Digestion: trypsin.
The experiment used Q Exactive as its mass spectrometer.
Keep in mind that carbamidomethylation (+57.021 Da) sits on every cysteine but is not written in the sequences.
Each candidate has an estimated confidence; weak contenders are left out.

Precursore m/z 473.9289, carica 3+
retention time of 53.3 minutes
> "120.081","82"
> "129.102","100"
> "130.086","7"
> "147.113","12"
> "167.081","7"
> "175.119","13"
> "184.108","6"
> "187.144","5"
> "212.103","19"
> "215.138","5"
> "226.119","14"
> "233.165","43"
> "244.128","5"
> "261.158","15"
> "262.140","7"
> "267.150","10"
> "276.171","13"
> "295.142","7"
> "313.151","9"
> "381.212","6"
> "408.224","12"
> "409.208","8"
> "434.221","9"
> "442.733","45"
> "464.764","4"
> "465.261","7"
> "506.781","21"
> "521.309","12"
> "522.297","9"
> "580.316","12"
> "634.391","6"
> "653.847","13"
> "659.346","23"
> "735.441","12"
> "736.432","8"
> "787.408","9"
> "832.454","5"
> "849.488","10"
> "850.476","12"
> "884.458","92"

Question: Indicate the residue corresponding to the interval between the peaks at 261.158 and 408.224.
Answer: Peak-to-peak difference 147.066; matches phenylalanine (F), residue mass 147.068.

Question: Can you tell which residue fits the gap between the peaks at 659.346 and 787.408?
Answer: Peak-to-peak difference 128.062; matches glutamine (Q), residue mass 128.059.

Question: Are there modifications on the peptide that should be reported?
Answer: Modifications to report: none.

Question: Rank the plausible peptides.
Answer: LFFKPQGEGGAIR
Estimated probability: 0.99

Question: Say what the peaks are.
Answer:
| m/z | ion |
|---|---|
| 120.081 | imm(F) |
| 175.119 | y(1) |
| 226.119 | int(PQ) |
| 233.165 | a(2) |
| 261.158 | b(2) |
| 267.150 | int(FF-CO) |
| 276.171 | int(FK) |
| 295.142 | int(FF) |
| 408.224 | b(3) |
| 434.221 | y(9)-NH3++ |
| 442.733 | y(9)++ |
| 506.781 | y(10)++ |
| 580.316 | y(11)++ |
| 653.847 | y(12)++ |
| 659.346 | y(7) |
| 787.408 | y(8) |
| 884.458 | y(9) |